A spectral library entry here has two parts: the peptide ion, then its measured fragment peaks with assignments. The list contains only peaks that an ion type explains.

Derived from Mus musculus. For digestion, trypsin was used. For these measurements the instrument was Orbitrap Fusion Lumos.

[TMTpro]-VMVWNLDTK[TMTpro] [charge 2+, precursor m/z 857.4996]
159.09;96 imm(W)
301.13;64 int. WN
305.22;515 intact tag
376.29;393 a1
404.28;923 b1
451.33;258 y1
507.33;91 a2
535.33;1000 b2
552.37;636 y2
606.40;194 a3
634.39;780 b3
650.38;37 y3-NH3
667.40;270 y3
780.48;196 y4
792.48;88 a4
820.48;221 b4
894.52;215 y5
906.53;65 a5
934.52;302 b5
1047.60;117 b6
1080.60;241 y6
1162.63;154 b7
1179.67;74 y7
1263.66;38 b8
1292.71;33 y8-H2O
1310.72;75 y8
ID confidence: 99%

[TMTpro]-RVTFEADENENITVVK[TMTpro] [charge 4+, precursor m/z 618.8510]
102.06;220 imm(E)
120.08;141 imm(F)
226.08;124 int. EN-H2O
244.09;93 int. EN
305.22;162 intact tag
451.32;1000 y1
469.28;137 b5²⁺
504.80;103 b6²⁺
550.39;847 y2
562.31;642 b7²⁺
626.83;579 b8²⁺
649.46;238 y3
674.85;76 b9-H2O²⁺
675.34;95 b9-NH3²⁺
683.85;749 b9²⁺
748.38;790 b10²⁺
750.51;220 y4
796.89;106 b11-NH3²⁺
805.39;515 b11²⁺
903.46;61 b13-H2O²⁺
1123.62;114 b7
ID confidence: 99%

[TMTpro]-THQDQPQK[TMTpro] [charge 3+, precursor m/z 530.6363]
101.07;547 imm(Q)
110.07;661 imm(H)
198.13;60 int. QP-CO
226.12;122 int. QP
244.09;156 int. QD
266.13;66 int. HQ
272.17;208 b2²⁺
305.22;246 intact tag
330.21;85 y3-NH3²⁺
336.19;361 b3²⁺
338.72;171 y3²⁺
378.27;92 a1
381.15;69 int. HQD
384.70;47 b4-H2O²⁺
385.20;213 b4-NH3²⁺
393.71;1000 b4²⁺
406.26;621 b1
449.22;80 b5-NH3²⁺
451.32;702 y1
457.74;102 b5²⁺
515.33;237 a2
525.31;114 b2-H2O
543.32;766 b2
561.37;92 y2-H2O
562.35;312 y2-NH3
579.38;402 y2
671.38;101 b3
676.44;768 y3
769.38;43 b4-NH3
786.41;326 b4
787.46;173 y4-NH3
914.47;84 b5
ID confidence: 99%